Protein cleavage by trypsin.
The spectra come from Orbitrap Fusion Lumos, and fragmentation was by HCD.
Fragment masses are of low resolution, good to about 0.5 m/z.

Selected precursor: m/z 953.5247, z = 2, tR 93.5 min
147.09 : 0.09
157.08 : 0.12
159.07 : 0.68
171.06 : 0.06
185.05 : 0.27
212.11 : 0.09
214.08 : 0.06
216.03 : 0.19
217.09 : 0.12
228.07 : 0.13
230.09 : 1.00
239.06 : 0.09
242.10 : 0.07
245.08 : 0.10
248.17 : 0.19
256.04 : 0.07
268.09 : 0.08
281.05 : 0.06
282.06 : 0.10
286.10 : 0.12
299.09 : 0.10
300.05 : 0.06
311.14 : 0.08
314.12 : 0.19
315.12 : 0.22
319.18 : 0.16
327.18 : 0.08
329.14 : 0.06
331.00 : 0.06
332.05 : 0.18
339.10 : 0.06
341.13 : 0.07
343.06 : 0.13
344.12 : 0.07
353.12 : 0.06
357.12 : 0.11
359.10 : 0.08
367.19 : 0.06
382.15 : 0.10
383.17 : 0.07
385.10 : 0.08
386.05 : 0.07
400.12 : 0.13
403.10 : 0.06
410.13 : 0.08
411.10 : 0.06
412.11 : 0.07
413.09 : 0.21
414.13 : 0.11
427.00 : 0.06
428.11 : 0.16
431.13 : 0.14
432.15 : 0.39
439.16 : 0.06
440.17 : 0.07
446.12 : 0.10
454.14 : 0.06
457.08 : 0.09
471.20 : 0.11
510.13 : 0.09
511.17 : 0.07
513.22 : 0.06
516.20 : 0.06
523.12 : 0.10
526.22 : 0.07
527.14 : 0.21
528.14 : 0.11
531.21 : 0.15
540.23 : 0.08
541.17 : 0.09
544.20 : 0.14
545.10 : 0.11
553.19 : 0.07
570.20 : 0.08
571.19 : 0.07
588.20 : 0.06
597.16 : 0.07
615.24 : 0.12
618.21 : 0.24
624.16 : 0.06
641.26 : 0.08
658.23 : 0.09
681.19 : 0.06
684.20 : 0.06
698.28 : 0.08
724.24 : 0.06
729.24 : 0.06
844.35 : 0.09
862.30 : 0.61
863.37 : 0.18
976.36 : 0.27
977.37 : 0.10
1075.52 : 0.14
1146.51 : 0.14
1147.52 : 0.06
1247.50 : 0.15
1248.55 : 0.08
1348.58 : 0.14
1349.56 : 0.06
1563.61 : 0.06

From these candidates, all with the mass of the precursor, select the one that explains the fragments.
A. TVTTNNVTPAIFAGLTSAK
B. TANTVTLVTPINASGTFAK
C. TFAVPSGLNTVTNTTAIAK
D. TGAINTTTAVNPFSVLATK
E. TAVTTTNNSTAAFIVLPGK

TGAINTTTAVNPFSVLATK, listed as D. A count of matched b and y ions gives 4 for A, 4 for B, 5 for C, 18 for D and 4 for E.

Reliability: secure
Ions assigned: 147.09 -> y1, 248.17 -> y2, 319.18 -> y3, 432.15 -> y4, 531.21 -> y5, 618.21 -> y6, 862.30 -> y8, 976.36 -> y9, 1075.52 -> y10, 1146.51 -> y11, 1247.50 -> y12, 624.16 -> y12(2+), 1348.58 -> y13, 1563.61 -> y15, 159.07 -> b2, 230.09 -> b3, 343.06 -> b4, 457.08 -> b5, 513.22 -> y5-H2O, 844.35 -> y8-H2O, 212.11 -> b3-H2O, 439.16 -> b5-H2O, 440.17 -> b5-NH3, 540.23 -> b6-H2O, 541.17 -> b6-NH3, 641.26 -> b7-H2O, 315.12 -> a4, 863.37 -> y8 13C, 977.37 -> y9 13C, 1147.52 -> y11 13C, 1248.55 -> y12 13C, 1349.56 -> y13 13C